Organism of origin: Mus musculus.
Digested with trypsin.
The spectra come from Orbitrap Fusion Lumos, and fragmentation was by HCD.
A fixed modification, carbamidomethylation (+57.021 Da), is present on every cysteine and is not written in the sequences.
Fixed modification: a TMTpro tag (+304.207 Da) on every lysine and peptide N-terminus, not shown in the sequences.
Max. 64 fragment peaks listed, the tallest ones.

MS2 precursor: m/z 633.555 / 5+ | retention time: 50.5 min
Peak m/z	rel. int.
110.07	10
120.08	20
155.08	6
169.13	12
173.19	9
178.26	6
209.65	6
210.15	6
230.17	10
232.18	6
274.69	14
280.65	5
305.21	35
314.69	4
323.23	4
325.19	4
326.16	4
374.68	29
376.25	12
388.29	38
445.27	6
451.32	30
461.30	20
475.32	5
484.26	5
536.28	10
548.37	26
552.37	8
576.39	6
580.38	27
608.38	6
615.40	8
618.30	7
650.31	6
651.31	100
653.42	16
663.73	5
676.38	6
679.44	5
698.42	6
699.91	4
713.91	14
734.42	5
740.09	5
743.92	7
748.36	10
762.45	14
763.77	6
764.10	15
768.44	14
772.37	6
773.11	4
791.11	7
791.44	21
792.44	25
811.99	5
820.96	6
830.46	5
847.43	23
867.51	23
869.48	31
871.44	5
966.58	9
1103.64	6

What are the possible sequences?
ACDPVFKPGPPTNAHVVDTTK 0.99

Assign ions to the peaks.
110.07,H immonium
120.08,F immonium
155.08,internal-PG
305.21,cleaved tag
376.25,b1
451.32,y1
536.28,b2
552.37,y2
580.38,internal-FK
618.30,internal-PPTNAH
651.31,b3
653.42,y3
679.44,internal-VFK
713.91,b7++
743.92,y11++
748.36,b4
768.44,y4
773.11,y16+++
792.44,y12++
820.96,y13++
830.46,b10-H2O++
847.43,b5
867.51,y5
869.48,y14++
966.58,y6
1103.64,y7

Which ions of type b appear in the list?
b1, b2, b3, b4, b5 and b7.